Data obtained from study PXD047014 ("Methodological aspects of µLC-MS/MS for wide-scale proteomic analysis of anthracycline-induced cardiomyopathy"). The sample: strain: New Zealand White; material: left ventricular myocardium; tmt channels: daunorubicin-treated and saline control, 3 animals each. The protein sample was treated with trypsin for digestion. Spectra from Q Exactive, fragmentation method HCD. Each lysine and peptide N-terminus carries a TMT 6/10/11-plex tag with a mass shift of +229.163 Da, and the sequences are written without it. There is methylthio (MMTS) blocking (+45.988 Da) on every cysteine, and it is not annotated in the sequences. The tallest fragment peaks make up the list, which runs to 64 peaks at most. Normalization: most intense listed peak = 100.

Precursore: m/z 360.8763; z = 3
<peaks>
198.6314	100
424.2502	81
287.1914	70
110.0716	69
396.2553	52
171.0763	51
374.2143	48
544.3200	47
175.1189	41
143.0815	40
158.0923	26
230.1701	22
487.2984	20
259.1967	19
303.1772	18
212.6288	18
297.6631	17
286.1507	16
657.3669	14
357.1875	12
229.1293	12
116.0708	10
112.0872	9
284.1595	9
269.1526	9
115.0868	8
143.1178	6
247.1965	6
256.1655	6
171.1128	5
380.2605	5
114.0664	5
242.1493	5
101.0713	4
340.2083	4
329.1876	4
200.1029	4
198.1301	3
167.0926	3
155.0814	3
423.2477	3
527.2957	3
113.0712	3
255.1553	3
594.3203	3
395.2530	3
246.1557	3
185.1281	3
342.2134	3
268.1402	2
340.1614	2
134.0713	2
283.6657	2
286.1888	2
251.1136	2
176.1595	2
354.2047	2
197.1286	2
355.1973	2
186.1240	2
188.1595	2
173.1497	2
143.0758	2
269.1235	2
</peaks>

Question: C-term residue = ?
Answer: The residue is arginine (R).

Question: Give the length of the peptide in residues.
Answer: 9 residues in total.

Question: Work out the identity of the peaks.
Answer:
  175.1189 y1 +R
  246.1557 y2 +A
  303.1772 y3 +G
  374.2143 y4 +A
  487.2984 y5 +L
  544.3200 y6 +G
  657.3669 y7 +P(+15.99)
  329.1876 y7 2+
  287.1914 b1 +G
  424.2502 b2 +H
  212.6288 b2 2+
  269.1526 b3 2+ +P(+15.99)
  594.3203 b4 +G
  297.6631 b4 2+
  354.2047 b5 2+ +L
  158.0923 y1-NH3
  229.1293 y2-NH3
  286.1507 y3-NH3
  357.1875 y4-NH3
  527.2957 y6-NH3
  259.1967 a1
  396.2553 a2
  355.1973 precursor-NH3 3+
  143.0815 int. P(+15.99)G-CO
  143.1178 int. GL-CO
  171.0763 int. P(+15.99)G
  171.1128 int. GL
  185.1281 int. LA
  200.1029 int. AGA
  242.1493 int. GLA
  251.1136 int. HP(+15.99)
  284.1595 int. P(+15.99)GL
  110.0716 immonium H
  112.0872 immonium R-NH3
  230.1701 cleaved tag

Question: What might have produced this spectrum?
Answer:
- GHP(+15.99)GLAGAR (90%)